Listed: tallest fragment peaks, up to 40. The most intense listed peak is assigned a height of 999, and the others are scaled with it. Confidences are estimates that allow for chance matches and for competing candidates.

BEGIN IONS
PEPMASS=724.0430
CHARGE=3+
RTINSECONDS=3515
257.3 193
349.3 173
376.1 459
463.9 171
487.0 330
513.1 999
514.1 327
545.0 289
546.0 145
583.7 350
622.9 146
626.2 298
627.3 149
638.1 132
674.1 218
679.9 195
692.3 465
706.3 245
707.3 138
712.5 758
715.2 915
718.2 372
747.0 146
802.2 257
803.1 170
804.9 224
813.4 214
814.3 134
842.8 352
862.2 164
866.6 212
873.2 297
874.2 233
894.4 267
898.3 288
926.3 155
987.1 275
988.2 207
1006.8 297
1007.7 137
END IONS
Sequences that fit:
1. (tmt)-SLDEQANQENDALHK(tmt) - 99%
Monoisotopic mass: 2169.1068 Da
Share of listed intensity explained: 48%
Source protein: GTP-binding protein 10 (GTPBP10, A4D1E9)
Protein positions: 342-356
Organism: Homo sapiens
Fragment matches:
349.3 → y4++
376.1 → y1
513.1 → y2
514.1 → y2 isotope
545.0 → b3
622.9 → b9++
626.2 → y3
627.3 → y3 isotope
674.1 → b4
679.9 → b10++
718.2 → precursor-H2O+++
802.2 → b5
803.1 → b5 isotope
813.4 → y12++
873.2 → b6
898.3 → b14++
926.3 → y6
987.1 → b7
988.2 → b7 isotope

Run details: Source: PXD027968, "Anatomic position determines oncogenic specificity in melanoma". Derived from Homo sapiens. Sample conditions: strain: WM3918; material: melanoma cells; genotype: CRKL overexpression; extract: anti-V5 immunoprecipitation; multiplexed groups: V5-tagged CRKL bait (6 replicates) and untagged CRKL control (5 replicates). Peptides were generated by digestion with trypsin. Fragmentation: CID; instrument: Orbitrap Fusion Lumos. Fragment masses are of low resolution, good to about 0.5 m/z.